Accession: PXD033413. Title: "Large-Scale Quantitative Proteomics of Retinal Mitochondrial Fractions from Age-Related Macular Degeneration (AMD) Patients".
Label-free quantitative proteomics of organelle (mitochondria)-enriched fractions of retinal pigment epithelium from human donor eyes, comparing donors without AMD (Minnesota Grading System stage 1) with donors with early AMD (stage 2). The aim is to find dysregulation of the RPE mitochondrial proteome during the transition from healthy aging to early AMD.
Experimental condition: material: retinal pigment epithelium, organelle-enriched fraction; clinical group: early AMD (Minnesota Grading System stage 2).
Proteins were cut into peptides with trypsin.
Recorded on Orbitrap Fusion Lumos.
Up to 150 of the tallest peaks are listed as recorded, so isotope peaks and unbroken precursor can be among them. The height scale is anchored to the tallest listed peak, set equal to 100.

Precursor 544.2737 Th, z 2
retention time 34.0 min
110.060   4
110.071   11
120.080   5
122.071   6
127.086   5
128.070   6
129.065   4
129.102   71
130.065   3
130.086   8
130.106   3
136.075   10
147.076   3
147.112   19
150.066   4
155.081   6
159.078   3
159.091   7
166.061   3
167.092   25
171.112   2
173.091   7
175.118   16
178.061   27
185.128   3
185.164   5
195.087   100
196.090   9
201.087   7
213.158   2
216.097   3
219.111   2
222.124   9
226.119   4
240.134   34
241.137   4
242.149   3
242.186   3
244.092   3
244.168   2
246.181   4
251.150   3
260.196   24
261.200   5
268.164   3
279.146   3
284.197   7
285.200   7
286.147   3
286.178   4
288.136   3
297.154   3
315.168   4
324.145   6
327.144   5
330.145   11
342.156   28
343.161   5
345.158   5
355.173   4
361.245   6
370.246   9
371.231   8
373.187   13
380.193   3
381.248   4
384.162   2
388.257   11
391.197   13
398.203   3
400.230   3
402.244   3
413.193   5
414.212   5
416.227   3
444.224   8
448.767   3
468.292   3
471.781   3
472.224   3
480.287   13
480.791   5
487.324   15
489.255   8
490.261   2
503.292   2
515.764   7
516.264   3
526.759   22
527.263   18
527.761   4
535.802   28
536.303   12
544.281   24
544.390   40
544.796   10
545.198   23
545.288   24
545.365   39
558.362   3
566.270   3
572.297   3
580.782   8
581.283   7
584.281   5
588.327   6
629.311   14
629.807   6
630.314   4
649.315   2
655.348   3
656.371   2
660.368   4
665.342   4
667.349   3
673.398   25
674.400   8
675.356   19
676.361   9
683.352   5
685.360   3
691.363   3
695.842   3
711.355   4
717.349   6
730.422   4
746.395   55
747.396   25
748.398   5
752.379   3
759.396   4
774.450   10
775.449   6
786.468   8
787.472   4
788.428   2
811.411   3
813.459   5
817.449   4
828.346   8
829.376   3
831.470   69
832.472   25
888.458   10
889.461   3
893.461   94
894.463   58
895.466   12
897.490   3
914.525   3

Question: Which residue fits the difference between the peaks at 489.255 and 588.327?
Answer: For a gap of 99.072, the match is valine (V), with residue mass 99.068.

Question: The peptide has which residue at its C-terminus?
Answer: Arginine, i.e. R.

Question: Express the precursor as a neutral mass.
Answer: Subtract 1.00728 from the m/z and multiply the result by 2: 1086.533 Da.

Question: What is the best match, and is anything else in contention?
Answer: GHFASVWQR
How sure: 99%

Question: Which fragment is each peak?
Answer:
- immonium H, 110.071
- immonium F, 120.080
- immonium W, 159.091
- a2, 167.092
- y1, 175.118
- b2, 195.087
- b2 isotope, 196.090
- b3-H2O, 324.145
- b3, 342.156
- b3 isotope, 343.161
- internal SVW-H2O, 355.173
- internal SVW, 373.187
- b4, 413.193
- internal VWQ, 414.212
- internal ASVW, 444.224
- y3-NH3, 472.224
- y3, 489.255
- y3 isotope, 490.261
- y8++, 515.764
- y8++ isotope, 516.264
- y4, 588.327
- y5, 675.356
- y5 isotope, 676.361
- y6, 746.395
- y6 isotope, 747.396
- y6 2nd isotope, 748.398
- y7, 893.461
- y7 isotope, 894.463
- y7 2nd isotope, 895.466